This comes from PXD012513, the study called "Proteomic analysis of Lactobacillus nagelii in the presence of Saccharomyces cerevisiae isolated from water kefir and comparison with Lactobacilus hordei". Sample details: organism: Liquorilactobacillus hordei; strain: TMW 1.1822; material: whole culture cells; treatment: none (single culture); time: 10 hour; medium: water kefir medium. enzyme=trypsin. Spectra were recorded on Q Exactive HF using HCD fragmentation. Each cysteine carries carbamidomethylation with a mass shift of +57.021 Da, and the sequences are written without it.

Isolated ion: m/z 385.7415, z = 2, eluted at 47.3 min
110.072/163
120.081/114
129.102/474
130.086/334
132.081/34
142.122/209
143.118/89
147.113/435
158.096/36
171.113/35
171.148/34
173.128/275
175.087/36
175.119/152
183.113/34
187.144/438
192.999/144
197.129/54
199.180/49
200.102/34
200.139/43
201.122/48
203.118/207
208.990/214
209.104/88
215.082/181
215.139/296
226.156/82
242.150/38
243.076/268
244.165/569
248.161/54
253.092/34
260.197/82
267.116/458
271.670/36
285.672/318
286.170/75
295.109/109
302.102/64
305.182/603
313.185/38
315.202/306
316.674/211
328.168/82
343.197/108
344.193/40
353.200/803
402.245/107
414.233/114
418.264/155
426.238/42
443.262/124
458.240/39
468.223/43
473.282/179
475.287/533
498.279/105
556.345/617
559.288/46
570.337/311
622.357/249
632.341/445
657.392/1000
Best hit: ITLQAPK [0.99]
Modifications: none; Molecular formula: C35H63N9O10; Theoretical neutral mass: 769.4698 Da; Error: -1.7 ppm; Bond coverage: 6 of 6; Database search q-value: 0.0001; Organism: Liquorilactobacillus hordei; Observed mass: 769.468 Da; Order not fixed by the main ion series: none
Fragment assignments:
110.072/163 = ?
120.081/114 = ?
129.102/474 = y1-H2O
130.086/334 = y1-NH3
132.081/34 = ?
142.122/209 = ?
143.118/89 = ?
147.113/435 = y1
158.096/36 = ?
171.113/35 = ?
171.148/34 = ?
173.128/275 = ?
175.087/36 = ?
175.119/152 = ?
183.113/34 = ?
187.144/438 = a2
192.999/144 = ?
197.129/54 = b2-H2O
199.180/49 = ?
200.102/34 = ?
200.139/43 = ?
201.122/48 = ?
203.118/207 = ?
208.990/214 = ?
209.104/88 = ?
215.082/181 = ?
215.139/296 = b2
226.156/82 = y2-H2O
242.150/38 = ?
243.076/268 = ?
244.165/569 = y2
248.161/54 = ?
253.092/34 = ?
260.197/82 = ?
267.116/458 = ?
271.670/36 = ?
285.672/318 = ?
286.170/75 = ?
295.109/109 = ?
302.102/64 = ?
305.182/603 = ?
313.185/38 = int. LQA
315.202/306 = y3
316.674/211 = ?
328.168/82 = ?
343.197/108 = int. TLQ
344.193/40 = ?
353.200/803 = ?
402.245/107 = ?
414.233/114 = int. TLQA
418.264/155 = ?
426.238/42 = y4-NH3
443.262/124 = y4
458.240/39 = ?
468.223/43 = ?
473.282/179 = ?
475.287/533 = ?
498.279/105 = ?
556.345/617 = y5
559.288/46 = ?
570.337/311 = ?
622.357/249 = ?
632.341/445 = ?
657.392/1000 = y6
Likely also present: M[Oxidation]FGLGTK (2+, m/z 385.20): y2 248.161, b2 295.109, y3 305.182, y4 418.264, y5 475.287, y6 622.357